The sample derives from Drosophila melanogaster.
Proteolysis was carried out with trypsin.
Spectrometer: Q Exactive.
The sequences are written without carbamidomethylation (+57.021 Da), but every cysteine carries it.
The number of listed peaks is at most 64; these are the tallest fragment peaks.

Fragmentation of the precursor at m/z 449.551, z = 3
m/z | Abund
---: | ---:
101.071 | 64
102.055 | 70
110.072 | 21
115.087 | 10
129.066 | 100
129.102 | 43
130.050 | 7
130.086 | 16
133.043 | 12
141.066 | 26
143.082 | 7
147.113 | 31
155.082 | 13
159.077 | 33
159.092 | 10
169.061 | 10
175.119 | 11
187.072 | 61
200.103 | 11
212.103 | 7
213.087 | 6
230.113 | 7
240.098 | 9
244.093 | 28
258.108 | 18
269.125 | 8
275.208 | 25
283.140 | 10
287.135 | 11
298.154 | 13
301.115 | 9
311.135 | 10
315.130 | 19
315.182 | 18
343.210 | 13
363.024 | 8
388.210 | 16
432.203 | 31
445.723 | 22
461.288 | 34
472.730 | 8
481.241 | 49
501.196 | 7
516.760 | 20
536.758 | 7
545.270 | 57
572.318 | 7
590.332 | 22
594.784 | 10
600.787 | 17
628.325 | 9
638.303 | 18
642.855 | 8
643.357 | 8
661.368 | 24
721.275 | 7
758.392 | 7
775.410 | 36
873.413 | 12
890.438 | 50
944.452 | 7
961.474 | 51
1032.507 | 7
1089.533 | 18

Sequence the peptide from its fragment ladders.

Precursor neutral mass is 1345.631 Da (m/z 449.551, charge state 3+).

From the C-terminus, the y series, with water plus one proton (19.018) as its origin:
y1 147.113: +128.095 = K
y2 275.208: +128.095 = K
y3 461.288: +186.080 = W
y4 590.332: +129.044 = E
y5 661.368: +71.036 = A
y6 775.410: +114.042 = N
y7 890.438: +115.028 = D
y8 961.474: +71.036 = A
y9 1032.507: +71.033 = A
y10 1089.533: +57.026 = G
Intact peptide (MH+) less the final y ion: 257.11 = perhaps A + W, or E + Q (order unknown)

b ions, from the N-terminus, starting at a proton (1.007):
b? 129.066: +128.059 = perhaps Q, or A + G (order unknown)
b? 258.108: +129.042 = E
b? 315.130: +57.022 = G

The steps fix [128.059]EGAADNAEWKK, where a mass stands for residues that they leave open.

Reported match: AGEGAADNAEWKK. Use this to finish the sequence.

- AG: calculated 128.059, observed 128.059
Calculated mass 1345.626 Da; observed 1345.631 Da.

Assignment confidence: 99%
Identified fragments: 147.113 (y1+ +K); 275.208 (y2+ +K); 461.288 (y3+ +W); 590.332 (y4+ +E); 661.368 (y5+ +A); 775.410 (y6+ +N); 388.210 (y6++); 890.438 (y7+ +D); 445.723 (y7++); 961.474 (y8+ +A); 481.241 (y8++); 1032.507 (y9+ +A); 516.760 (y9++); 1089.533 (y10+ +G); 545.270 (y10++); 638.303 (y12++ +GE); 129.066 (b2+ +AG); 258.108 (b3+ +E); 315.130 (b4+ +G); 129.102 (y1-H2O+); 130.086 (y1-NH3+); 572.318 (y4-H2O+); 643.357 (y5-H2O+); 873.413 (y7-NH3+); 944.452 (y8-NH3+); 472.730 (y8-NH3++); 536.758 (y10-NH3++); 600.787 (y11-H2O++); 240.098 (b3-H2O+); 101.071 (a2+); 230.113 (a3+); 287.135 (a4+); 115.087 (int. AA-CO); 143.082 (int. AA); 159.077 (int. GE-CO); 169.061 (int. GE-H2O); 187.072 (int. GE); 200.103 (int. GAA); 244.093 (int. GEG); 301.115 (int. ADN); 315.182 (int. WK); 102.055 (E immonium); 159.092 (W immonium)